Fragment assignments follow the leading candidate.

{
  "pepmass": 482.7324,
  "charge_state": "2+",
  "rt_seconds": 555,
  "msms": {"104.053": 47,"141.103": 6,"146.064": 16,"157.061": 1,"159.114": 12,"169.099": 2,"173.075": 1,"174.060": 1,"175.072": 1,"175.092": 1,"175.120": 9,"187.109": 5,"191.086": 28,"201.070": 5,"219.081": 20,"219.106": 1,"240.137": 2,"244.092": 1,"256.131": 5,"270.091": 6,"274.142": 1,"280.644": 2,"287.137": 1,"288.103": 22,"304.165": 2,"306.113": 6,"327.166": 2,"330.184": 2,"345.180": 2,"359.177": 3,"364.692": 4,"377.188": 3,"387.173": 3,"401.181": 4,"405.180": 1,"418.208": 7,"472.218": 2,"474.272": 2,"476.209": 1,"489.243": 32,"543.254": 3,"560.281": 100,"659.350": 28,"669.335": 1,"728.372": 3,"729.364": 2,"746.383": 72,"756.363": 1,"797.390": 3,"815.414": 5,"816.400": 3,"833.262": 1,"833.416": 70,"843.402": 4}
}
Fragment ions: 175.120 = y1 | 304.165 = y2 | 418.208 = y3 | 489.243 = y4 | 560.281 = y5 | 280.644 = y5²⁺ | 659.350 = y6 | 330.184 = y6²⁺ | 746.383 = y7 | 833.416 = y8 | 219.081 = b2 | 306.113 = b3 | 405.180 = b4 | 287.137 = y2-NH3 | 401.181 = y3-NH3 | 472.218 = y4-NH3 | 543.254 = y5-NH3 | 728.372 = y7-H2O | 729.364 = y7-NH3 | 364.692 = y7-H2O²⁺ | 815.414 = y8-H2O | 201.070 = b2-H2O | 288.103 = b3-H2O | 387.173 = b4-H2O | 191.086 = a2 | 377.188 = a4 | 157.061 = internal SS-H2O | 159.114 = internal SV-CO | 169.099 = internal SV-H2O | 175.072 = internal SS | 187.109 = internal SV | 244.092 = internal NE | 256.131 = internal SSV-H2O | 274.142 = internal SSV | 345.180 = internal SSVA | 104.053 = immonium M
Candidate: MSSVAANER
Estimated confidence: near certain
Molecular formula: C37H65N13O15S
Calculated monoisotopic mass: 963.4444 Da
Share of listed intensity explained: 90%
Cleavages seen: 8 of 8
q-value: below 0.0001

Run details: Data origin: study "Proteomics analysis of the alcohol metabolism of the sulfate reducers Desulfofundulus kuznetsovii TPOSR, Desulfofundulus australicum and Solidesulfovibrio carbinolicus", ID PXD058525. Sample conditions: material: cells; genotype: wild type; treatment: electron donor: methanol; dose: 20 mM; medium: sulfate basal medium with cobalt and vitamin B12; time: mid-exponential phase. The enzyme used for digestion was trypsin. Fragmentation by HCD; spectra measured on Orbitrap Exploris 480.